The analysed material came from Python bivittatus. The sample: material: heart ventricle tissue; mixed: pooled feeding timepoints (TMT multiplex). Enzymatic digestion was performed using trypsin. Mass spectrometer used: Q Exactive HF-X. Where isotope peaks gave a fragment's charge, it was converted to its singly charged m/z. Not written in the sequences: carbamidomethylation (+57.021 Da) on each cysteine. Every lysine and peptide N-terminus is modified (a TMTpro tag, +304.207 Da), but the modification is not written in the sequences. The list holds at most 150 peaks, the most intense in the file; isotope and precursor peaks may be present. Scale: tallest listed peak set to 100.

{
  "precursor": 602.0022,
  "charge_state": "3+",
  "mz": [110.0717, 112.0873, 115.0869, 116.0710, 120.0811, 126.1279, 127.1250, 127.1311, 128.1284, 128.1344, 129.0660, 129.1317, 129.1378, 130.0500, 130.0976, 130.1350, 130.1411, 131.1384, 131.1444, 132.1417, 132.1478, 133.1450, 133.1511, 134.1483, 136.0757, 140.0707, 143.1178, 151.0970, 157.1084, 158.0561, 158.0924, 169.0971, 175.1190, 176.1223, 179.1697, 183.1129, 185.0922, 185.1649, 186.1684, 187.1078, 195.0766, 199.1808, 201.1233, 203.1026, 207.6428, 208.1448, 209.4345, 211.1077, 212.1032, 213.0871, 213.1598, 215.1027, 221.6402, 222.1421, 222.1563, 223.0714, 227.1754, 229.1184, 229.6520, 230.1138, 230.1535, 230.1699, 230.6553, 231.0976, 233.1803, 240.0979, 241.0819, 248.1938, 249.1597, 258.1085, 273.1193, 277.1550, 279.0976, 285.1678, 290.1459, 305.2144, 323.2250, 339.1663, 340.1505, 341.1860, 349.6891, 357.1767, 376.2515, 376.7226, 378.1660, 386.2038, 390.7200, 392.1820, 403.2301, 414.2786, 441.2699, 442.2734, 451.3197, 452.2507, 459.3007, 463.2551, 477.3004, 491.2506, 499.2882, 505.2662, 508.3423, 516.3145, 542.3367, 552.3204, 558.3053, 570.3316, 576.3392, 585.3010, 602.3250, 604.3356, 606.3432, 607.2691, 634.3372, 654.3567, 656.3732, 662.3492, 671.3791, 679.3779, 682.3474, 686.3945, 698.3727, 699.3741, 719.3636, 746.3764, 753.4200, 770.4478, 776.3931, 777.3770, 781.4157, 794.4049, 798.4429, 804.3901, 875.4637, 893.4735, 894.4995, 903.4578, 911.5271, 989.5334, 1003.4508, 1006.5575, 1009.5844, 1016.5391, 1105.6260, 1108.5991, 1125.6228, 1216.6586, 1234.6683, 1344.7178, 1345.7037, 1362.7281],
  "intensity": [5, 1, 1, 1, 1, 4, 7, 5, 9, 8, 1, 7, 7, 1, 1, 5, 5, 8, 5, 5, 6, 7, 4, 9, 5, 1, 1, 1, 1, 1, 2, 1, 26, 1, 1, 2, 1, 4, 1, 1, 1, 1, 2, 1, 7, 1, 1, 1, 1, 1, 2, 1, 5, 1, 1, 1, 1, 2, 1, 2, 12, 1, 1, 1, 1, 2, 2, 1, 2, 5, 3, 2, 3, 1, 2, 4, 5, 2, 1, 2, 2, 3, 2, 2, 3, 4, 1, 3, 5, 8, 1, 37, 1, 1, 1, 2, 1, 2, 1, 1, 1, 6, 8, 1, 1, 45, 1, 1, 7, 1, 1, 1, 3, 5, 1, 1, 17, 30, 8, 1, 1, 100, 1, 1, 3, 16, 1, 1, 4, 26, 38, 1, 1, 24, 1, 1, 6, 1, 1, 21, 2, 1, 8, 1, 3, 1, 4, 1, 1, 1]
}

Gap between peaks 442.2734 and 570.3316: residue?
gap=128.0582; residue=glutamine (Q); residue mass=128.0586

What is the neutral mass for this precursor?
It is 1802.985 Da, since (m/z − 1.00728) × 3 gives that value.

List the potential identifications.
HQEVLVDYILDR - 99%

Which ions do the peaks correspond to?
  175.12 y1
  290.15 y2
  403.23 y3
  516.31 y4
  679.38 y5
  794.40 y6
  893.47 y7
  1006.56 y8
  1105.63 y9
  1234.67 y10
  1362.73 y11
  442.27 b1
  221.64 b1(2+)
  570.33 b2
  699.37 b3
  798.44 b4
  911.53 b5
  1125.62 b7
  157.11 y1-18
  158.09 y1-17
  273.12 y2-17
  386.20 y3-17
  499.29 y4-17
  662.35 y5-17
  776.39 y6-18
  777.38 y6-17
  875.46 y7-18
  989.53 y8-17
  1216.66 y10-18
  1344.72 y11-18
  1345.70 y11-17
  552.32 b2-18
  277.16 b2-17(2+)
  682.35 b3-17
  341.19 b3-18(2+)
  781.42 b4-17
  390.72 b4-18(2+)
  894.50 b5-17
  1108.60 b7-17
  414.28 a1
  542.34 a2
  671.38 a3
  770.45 a4
  185.16 int VL-28
  187.11 int VD-28
  199.18 int IL-28
  201.12 int EV-28
  211.11 int EV-18
  213.16 int VL
  215.10 int VD
  227.18 int IL
  229.12 int EV
  230.11 int QE-28
  240.10 int QE-18
  258.11 int QE
  279.10 int DY
  339.17 int QEV-18
  357.18 int QEV
  378.17 int VDY
  392.18 int DYI
  441.27 int EVLV
  491.25 int LVDY
  505.27 int DYIL
  110.07 imm. H
  112.09 imm. R-17
  136.08 imm. Y
  305.21 cleaved tag
  126.13 tag reporter
  127.13 tag reporter
  127.13 tag reporter
  128.13 tag reporter
  128.13 tag reporter
  129.13 tag reporter
  129.14 tag reporter
  130.14 tag reporter
  130.14 tag reporter
  131.14 tag reporter
  131.14 tag reporter
  132.14 tag reporter
  132.15 tag reporter
  133.15 tag reporter
  133.15 tag reporter
  134.15 tag reporter
  176.12 y1 13C
  186.17 int VL-28 13C
  222.14 b1(2+) 13C